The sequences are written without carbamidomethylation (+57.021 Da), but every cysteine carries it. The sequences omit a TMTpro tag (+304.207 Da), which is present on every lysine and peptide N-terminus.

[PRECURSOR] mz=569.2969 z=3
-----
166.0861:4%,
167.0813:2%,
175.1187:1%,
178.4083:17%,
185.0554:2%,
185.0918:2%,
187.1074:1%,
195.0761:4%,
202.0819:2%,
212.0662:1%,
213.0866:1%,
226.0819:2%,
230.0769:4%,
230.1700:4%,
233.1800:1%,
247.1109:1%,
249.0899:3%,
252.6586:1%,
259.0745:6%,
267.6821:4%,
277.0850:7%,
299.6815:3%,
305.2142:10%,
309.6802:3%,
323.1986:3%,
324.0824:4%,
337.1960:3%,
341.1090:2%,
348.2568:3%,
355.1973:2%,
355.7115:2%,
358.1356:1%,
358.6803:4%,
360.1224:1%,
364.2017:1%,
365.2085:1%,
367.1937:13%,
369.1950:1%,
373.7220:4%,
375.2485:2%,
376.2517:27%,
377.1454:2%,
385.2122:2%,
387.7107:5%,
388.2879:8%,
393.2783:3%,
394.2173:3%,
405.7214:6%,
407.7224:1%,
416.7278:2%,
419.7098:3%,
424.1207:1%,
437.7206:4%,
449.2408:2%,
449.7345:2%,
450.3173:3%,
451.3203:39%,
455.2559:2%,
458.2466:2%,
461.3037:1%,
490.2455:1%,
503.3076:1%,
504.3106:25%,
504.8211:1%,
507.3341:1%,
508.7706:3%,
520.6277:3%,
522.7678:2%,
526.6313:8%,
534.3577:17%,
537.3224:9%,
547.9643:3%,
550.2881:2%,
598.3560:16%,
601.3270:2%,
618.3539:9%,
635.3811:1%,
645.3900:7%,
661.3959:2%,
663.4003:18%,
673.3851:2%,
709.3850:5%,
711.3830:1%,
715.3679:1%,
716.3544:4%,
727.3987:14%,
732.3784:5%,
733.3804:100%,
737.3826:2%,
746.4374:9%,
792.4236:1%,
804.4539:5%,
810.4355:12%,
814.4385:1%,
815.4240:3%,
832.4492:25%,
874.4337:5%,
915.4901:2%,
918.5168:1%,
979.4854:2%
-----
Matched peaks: 451.32 y1, 598.36 y2, 299.68 y2(2+), 727.40 y3, 364.20 y3(2+), 874.43 y4, 437.72 y4(2+), 376.25 b1, 504.31 b2, 618.35 b3, 733.38 b4, 832.45 b5, 979.49 b6, 534.36 y2-64, 267.68 y2-64(2+), 663.40 y3-64, 709.39 y3-18, 355.20 y3-18(2+), 810.44 y4-64, 405.72 y4-64(2+), 601.33 b3-17, 715.37 b4-18, 716.35 b4-17, 814.44 b5-18, 815.42 b5-17, 915.49 b6-64, 348.26 a1, 804.45 a5, 547.96 prec-64(3+), 202.08 internal-ND-28, 230.08 internal-ND, 247.11 internal-VM(ox), 249.09 internal-M(ox)E-28, 259.07 internal-M(ox)E-18, 277.09 internal-M(ox)E, 358.14 internal-QND, 424.12 internal-M(ox)EM(ox), 305.21 whole tag
Peptide call: AQNDVM(ox)EM(ox)K (almost certain, 99%)
Mods: oxidation on M6 and oxidation on M8; Chemical formula: C58[13C]14H122N14[15N]4O24S2; Calculated monoisotopic mass: 1704.8672 Da; Error: +1.0 ppm; Explained intensity: 67%; Bonds covered: 8 of 8; From protein: B-cell receptor-associated protein 29 (BCAP29, Q9UHQ4); Location: 201-209; Protein's organism: Homo sapiens; Precursor neutral mass: 1704.869 Da; Residues the ladder does not order: none

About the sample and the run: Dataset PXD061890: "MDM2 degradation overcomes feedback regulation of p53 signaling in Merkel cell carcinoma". The sample analysed here came from Homo sapiens. Cleavage enzyme: trypsin. Note that the data were acquired on Orbitrap Fusion Lumos with HCD fragmentation.